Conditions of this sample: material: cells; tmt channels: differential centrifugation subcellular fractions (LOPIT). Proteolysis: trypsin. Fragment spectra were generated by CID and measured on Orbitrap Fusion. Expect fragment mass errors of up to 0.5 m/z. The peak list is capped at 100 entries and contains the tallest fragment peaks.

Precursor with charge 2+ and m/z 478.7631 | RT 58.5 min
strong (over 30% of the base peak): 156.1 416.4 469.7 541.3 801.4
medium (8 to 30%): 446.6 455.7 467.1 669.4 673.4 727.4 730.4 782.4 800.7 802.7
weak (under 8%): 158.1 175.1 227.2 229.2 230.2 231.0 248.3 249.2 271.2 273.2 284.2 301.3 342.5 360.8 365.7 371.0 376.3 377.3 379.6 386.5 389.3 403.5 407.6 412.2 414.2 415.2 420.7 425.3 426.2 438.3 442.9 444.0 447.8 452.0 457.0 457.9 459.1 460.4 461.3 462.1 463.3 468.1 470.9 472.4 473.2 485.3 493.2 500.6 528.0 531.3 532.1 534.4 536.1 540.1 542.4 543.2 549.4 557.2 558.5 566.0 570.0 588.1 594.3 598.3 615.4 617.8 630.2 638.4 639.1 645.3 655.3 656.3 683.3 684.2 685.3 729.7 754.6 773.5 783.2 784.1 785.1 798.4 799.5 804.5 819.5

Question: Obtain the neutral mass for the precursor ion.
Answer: The calculation (m/z − 1.00728) × 2 returns 955.512 Da.

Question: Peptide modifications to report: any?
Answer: Yes. Mods: a TMT 6/10/11-plex tag on the N-terminus.

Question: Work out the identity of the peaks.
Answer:
156.1 y1
227.2 y2
284.2 y3
301.3 b1
414.2 b2
469.7 prec-H2O++
485.3 b3
542.4 b4
656.3 y7
673.4 b5
730.4 b6
773.5 a7
801.4 b7

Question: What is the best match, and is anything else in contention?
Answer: {"[TMT6plex]-AIAGMGAH": "secure, 99%"}

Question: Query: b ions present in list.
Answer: b1, b2, b3, b4, b5, b6 and b7.

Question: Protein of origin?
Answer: acetyl-CoA carboxytransferase (PAPYR_5624, A0ABQ8UHD7), residues 874 to 881.

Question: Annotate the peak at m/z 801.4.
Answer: The annotation at m/z 801.4 is b7, which stands for the first 7 residues (AIAGMGA), charge 1+.

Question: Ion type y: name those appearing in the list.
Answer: y1, y2, y3 and y7.